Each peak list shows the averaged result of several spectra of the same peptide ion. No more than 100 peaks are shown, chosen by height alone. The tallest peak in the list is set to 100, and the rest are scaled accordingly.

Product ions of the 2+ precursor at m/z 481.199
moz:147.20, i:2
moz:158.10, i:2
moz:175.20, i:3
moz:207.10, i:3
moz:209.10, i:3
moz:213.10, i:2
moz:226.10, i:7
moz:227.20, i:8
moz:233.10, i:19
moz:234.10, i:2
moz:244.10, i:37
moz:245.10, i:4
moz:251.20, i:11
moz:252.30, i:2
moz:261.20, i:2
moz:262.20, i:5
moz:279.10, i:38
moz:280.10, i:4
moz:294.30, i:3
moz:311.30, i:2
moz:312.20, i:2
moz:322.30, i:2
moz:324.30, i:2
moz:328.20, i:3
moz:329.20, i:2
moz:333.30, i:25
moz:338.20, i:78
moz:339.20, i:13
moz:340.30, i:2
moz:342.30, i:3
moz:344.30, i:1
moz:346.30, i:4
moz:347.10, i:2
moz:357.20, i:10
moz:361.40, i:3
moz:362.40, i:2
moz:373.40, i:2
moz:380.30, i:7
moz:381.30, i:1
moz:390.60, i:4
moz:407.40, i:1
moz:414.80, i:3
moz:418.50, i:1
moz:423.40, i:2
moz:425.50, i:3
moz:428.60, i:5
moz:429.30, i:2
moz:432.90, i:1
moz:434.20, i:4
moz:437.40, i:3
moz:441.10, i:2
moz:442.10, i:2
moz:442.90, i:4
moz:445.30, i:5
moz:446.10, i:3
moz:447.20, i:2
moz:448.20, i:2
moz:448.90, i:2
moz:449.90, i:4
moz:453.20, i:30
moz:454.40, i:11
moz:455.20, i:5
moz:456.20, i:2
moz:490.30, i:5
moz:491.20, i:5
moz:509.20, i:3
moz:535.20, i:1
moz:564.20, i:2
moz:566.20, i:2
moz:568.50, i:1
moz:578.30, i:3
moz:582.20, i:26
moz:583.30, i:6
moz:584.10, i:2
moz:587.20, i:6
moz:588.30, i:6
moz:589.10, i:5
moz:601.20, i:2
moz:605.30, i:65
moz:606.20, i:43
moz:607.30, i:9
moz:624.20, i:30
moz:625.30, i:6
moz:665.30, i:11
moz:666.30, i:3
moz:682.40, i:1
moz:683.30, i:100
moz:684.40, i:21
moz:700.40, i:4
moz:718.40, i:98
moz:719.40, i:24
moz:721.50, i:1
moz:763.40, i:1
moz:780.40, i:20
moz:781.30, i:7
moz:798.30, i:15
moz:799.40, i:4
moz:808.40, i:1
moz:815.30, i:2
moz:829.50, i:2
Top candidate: YDTEDYR
Conf.: firm
Mods: none
Chemical formula: C41H56N10O17
Calculated monoisotopic mass: 960.3825 Da
Share of listed intensity explained: 46%
Backbone bonds with an ion: 6 of 6
Source protein: Maltodextrin glucosidase (malZ, P21517)
Taxon: Escherichia coli
Order not fixed by the main ion series: none
Assigned peaks: 175.20: y1 | 251.20: a2 | 279.10: b2 | 333.30: y5-H2O++ | 338.20: y2 | 453.20: y3 | 454.40: y3 iso1 | 491.20: b4-H2O | 509.20: b4 | 564.20: y4-H2O | 582.20: y4 | 583.30: y4 iso1 | 624.20: b5 | 625.30: b5 iso1 | 665.30: y5-H2O | 683.30: y5 | 684.40: y5 iso1 | 780.40: y6-H2O | 798.30: y6 | 799.40: y6 iso1

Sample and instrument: The specimen is from Escherichia coli. The spectra were recorded with CID fragmentation. Fragments were measured at unit resolution, so match them within 0.5 m/z.